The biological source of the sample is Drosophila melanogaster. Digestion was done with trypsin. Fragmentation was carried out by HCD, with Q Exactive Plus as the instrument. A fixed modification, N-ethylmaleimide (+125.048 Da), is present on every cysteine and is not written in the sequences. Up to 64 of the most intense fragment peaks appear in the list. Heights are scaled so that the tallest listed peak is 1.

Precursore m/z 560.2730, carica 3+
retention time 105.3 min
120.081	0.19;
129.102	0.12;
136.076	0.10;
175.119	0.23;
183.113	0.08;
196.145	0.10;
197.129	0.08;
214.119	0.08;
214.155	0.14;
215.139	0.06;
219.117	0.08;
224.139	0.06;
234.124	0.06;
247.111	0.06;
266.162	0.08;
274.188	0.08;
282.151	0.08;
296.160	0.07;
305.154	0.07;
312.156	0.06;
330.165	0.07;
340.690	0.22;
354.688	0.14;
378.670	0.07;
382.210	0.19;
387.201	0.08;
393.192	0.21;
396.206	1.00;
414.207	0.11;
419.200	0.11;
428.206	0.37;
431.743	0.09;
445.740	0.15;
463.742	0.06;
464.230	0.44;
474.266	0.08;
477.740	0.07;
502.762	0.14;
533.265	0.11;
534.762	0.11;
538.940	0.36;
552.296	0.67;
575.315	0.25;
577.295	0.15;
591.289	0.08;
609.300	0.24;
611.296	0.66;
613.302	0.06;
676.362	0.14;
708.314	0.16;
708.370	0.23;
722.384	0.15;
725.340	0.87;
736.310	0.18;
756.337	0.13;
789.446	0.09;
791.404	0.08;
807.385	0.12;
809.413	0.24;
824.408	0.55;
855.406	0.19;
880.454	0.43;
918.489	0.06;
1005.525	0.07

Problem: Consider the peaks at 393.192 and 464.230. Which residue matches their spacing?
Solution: The spacing comes out at 71.038. That corresponds to alanine (A), residue mass 71.037.

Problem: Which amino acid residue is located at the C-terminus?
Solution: That is arginine (R).

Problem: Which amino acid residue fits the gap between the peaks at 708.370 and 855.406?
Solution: Here the gap is 147.036, a match for methionine (M) with oxidation with its residue mass of 147.035.

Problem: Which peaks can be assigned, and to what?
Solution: 175.119 = y1 +R, 393.192 = y3 +SM, 464.230 = y4 +A, 611.296 = y5 +F, 725.340 = y6 +N, 824.408 = y7 +V, 266.162 = b2 +HK, 609.300 = b5 +EVD, 305.154 = b5++, 708.370 = b6 +V, 354.688 = b6++, 855.406 = b7 +M[Oxidation], 428.206 = b7++, 477.740 = b8++ +V, 534.762 = b9++ +N, 708.314 = y6-NH3, 807.385 = y7-NH3, 591.289 = b5-H2O, 791.404 = b7-CH4SO, 419.200 = b7-H2O++, 538.940 = parent-CH4SO+++, 214.119 = int(VN), 219.117 = int(VM[Oxidation]-CO), 247.111 = int(VM[Oxidation]), 120.081 = Imm-F

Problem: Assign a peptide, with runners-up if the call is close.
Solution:
#1 HKEVDVM[Oxidation]VNFASMR - 0.99

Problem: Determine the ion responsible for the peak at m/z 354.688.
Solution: Assignment for m/z 354.688: b6++, i.e. the first 6 residues (HKEVDV), charge 2+.

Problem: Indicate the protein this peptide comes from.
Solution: ATP-citrate synthase (Q6AWP8), residues 575 to 588; number of other genes with the same peptide: 1.